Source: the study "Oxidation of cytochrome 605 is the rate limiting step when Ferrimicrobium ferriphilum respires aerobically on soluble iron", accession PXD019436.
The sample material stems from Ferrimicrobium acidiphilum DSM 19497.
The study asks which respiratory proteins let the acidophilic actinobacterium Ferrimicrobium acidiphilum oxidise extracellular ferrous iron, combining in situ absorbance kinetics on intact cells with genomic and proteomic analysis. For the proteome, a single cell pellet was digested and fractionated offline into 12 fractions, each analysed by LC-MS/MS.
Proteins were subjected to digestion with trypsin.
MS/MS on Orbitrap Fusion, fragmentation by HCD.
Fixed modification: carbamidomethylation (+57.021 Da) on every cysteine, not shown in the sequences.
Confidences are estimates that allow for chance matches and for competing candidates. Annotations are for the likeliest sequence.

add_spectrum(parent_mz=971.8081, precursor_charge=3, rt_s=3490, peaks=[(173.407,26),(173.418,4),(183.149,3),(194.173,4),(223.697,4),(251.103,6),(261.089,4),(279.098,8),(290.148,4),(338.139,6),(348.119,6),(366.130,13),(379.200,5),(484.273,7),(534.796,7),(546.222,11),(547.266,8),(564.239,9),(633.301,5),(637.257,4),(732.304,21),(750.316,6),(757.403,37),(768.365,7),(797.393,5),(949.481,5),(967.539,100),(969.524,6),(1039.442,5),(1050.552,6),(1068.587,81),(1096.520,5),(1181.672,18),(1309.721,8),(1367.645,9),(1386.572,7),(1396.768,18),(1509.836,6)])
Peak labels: 251.103 a(2), 261.089 b(2)-H2O, 279.098 b(2), 290.148 y(2), 338.139 a(3), 348.119 b(3)-H2O, 366.130 b(3), 379.200 y(6)^2, 484.273 y(8)^2, 534.796 y(9)^2, 546.222 b(5)-H2O, 547.266 y(4), 564.239 b(5), 633.301 int PTWFT, 732.304 b(6)-H2O, 750.316 b(6), 757.403 y(6), 967.539 y(8), 1068.587 y(9), 1181.672 y(10), 1309.721 y(11), 1386.572 b(11)-H2O, 1396.768 y(12), 1509.836 y(13)
Plausible peptides:
#1 (+27.99)-SYSPTWFTYNELSQITPLPIAWDR (0.90)
Elemental formula: C137H193N31O40; Precursor mass error: +0.1 ppm; Share of listed intensity explained: 81%; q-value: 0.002; Source protein: Periplasmic oligopeptide-binding protein (oppA, A0A0D8FXN5); Observed mass: 2912.402 Da; Order not shown by the fragments: S1-Y2, P4-T5, F7-E11, P17-L18, P19-I20, A21-W22, D23-R24